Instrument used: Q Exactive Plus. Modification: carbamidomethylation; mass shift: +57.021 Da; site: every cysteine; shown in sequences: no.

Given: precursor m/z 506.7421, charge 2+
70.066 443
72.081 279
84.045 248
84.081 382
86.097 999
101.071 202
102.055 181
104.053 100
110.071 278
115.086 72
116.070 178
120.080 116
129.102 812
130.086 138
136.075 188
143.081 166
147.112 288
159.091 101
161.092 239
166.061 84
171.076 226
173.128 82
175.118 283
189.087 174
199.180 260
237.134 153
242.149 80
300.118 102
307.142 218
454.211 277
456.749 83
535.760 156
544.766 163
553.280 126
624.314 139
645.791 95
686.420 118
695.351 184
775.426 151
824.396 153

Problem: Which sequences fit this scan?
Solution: STEAAVFCK, probability 0.99

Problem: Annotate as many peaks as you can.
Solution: y1 (147.112); y2 (307.142); y3 (454.211); y4 (553.280); y5 (624.314); y6 (695.351); y7 (824.396); b2 (189.087); y1-H2O (129.102); y1-NH3 (130.086); b2-H2O (171.076); b3-H2O (300.118); a2 (161.092); AAV internal (242.149); Imm-V (72.081); Imm-E-H2O (84.045); Imm-K-NH3 (84.081); Imm-E (102.055); Imm-F (120.080)

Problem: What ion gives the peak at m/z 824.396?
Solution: m/z 824.396 = y7; the last 7 residues (EAAVFCK), charge 1+.

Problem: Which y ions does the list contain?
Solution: y1, y2, y3, y4, y5, y6 and y7.

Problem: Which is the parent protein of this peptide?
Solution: Transcription termination factor 1 (Ttf1, Q62187), residues 296 to 304.

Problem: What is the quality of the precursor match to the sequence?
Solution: The deviation from the calculated m/z of 506.7420 is +0.1 ppm.